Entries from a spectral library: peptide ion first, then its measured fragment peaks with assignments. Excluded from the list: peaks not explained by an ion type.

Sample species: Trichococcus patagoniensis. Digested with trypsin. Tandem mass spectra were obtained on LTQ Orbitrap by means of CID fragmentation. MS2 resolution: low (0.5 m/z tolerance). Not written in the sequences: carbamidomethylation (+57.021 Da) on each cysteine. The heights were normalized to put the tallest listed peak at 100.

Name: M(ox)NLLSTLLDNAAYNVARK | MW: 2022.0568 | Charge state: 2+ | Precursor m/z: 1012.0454
* moz:558.0, height:20, label:b5-17
* moz:587.5, height:17, label:y5
* moz:750.4, height:46, label:y6
* moz:772.4, height:28, label:b7-17
* moz:821.6, height:80, label:y7
* moz:892.6, height:50, label:y8
* moz:1121.6, height:34, label:y10
* moz:1216.7, height:16, label:y11-18
* moz:1234.6, height:77, label:y11
* moz:1347.5, height:38, label:y12
* moz:1348.6, height:17, label:y12 isotope
* moz:1448.7, height:61, label:y13
* moz:1449.7, height:46, label:y13 isotope
* moz:1535.6, height:100, label:y14
* moz:1536.7, height:62, label:y14 isotope
* moz:1649.1, height:51, label:y15
* moz:1650.1, height:16, label:y15 isotope
* moz:1762.1, height:20, label:y16
END
Probability correct: 99%

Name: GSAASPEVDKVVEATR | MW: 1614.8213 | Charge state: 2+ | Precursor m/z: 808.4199
* moz:356.0, height:11, label:b5-18
* moz:374.2, height:6, label:b5
* moz:476.3, height:7, label:y4
* moz:575.3, height:15, label:y5
* moz:582.1, height:4, label:b7-18
* moz:600.3, height:3, label:b7
* moz:621.8, height:88, label:y11(2+)
* moz:665.3, height:50, label:y12(2+)
* moz:674.3, height:9, label:y6
* moz:691.8, height:8, label:y13-18(2+)
* moz:699.2, height:3, label:b8
* moz:701.1, height:22, label:y13(2+)
* moz:727.3, height:10, label:y14-18(2+)
* moz:736.3, height:20, label:y14(2+)
* moz:771.0, height:9, label:y15-18(2+)
* moz:786.2, height:3, label:a9
* moz:799.2, height:67, label:prec-18(2+)
* moz:802.2, height:9, label:y7
* moz:917.4, height:19, label:y8
* moz:1016.4, height:20, label:y9
* moz:1023.3, height:5, label:b11-18
* moz:1041.6, height:11, label:b11
* moz:1140.6, height:6, label:b12
* moz:1145.5, height:7, label:y10
* moz:1146.5, height:4, label:y10 isotope
* moz:1242.4, height:100, label:y11
* moz:1243.6, height:23, label:y11 isotope
* moz:1329.7, height:23, label:y12
* moz:1330.9, height:8, label:y12 isotope
* moz:1441.5, height:3, label:b15
END
Probability correct: 99%

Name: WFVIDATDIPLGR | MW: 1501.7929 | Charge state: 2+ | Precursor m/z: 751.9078
* moz:334.1, height:20, label:b2
* moz:442.3, height:100, label:y4
* moz:585.2, height:34, label:y11(2+)
* moz:771.3, height:48, label:y7
* moz:842.4, height:53, label:y8
* moz:948.2, height:26, label:b8
* moz:957.6, height:20, label:y9
* moz:1061.2, height:95, label:b9
* moz:1070.3, height:40, label:y10
* moz:1169.6, height:10, label:y11
END
Probability correct: 99%

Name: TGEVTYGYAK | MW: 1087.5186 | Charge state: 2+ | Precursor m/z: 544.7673
* moz:288.1, height:27, label:b3
* moz:359.1, height:5, label:a4
* moz:381.3, height:5, label:y3
* moz:387.1, height:23, label:b4
* moz:438.3, height:21, label:y4
* moz:536.0, height:43, label:prec-18(2+)
* moz:601.3, height:23, label:y5
* moz:690.1, height:4, label:b7-18
* moz:702.2, height:100, label:y6
* moz:801.1, height:61, label:y7
* moz:871.4, height:6, label:b8
* moz:924.3, height:4, label:b9-18
* moz:930.2, height:17, label:y8
END
Probability correct: 99%